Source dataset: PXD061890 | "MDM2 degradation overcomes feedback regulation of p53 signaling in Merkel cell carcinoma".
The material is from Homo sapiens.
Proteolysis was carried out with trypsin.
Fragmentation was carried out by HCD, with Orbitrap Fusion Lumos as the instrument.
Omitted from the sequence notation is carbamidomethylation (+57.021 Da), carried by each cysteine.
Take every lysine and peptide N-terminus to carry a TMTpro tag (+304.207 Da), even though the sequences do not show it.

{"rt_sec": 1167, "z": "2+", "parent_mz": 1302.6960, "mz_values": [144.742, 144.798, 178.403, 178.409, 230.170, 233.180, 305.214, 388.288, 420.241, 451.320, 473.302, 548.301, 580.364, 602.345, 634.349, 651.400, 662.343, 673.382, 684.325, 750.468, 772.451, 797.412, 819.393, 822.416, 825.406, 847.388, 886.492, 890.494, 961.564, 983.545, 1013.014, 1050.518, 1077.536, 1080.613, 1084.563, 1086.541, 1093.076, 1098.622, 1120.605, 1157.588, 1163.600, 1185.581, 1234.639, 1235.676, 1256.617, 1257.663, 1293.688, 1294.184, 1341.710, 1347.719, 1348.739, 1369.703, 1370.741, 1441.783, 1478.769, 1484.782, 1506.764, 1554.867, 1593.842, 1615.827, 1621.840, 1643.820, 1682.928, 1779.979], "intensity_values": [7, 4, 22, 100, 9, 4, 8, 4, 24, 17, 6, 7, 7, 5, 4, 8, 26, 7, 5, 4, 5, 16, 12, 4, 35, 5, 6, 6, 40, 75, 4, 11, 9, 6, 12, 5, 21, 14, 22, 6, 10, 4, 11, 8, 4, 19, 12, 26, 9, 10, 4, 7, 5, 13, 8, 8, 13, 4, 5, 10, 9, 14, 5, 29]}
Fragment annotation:
  305.214 cleaved tag
  420.241 b1
  451.320 y1
  548.301 b2
  602.345 y2
  634.349 a3
  662.343 b3
  673.382 y3
  772.451 y4
  797.412 a4
  825.406 b4
  886.492 y5
  890.494 y14^2+
  983.545 y6
  1050.518 b7
  1077.536 b17^2+
  1084.563 y17-NH3^2+
  1093.076 y17^2+
  1120.605 y7
  1163.600 b8
  1234.639 b9
  1257.663 y8
  1293.688 parent-H2O^2+
  1294.184 parent-NH3^2+
  1347.719 b10
  1370.741 y9
  1441.783 y10
  1484.782 b11
  1554.867 y11
  1593.842 a12
  1621.840 b12
  1682.928 y13
  1779.979 y14
ID: DQNYPGAIAIHHPNVAEK plus a sodium ion in place of a proton (+21.982 Da), site not determined
Confidence: good, 90%
Protein: Protease 1 (P15636); Position in protein: 343-360; Precursor neutral mass: 2603.377 Da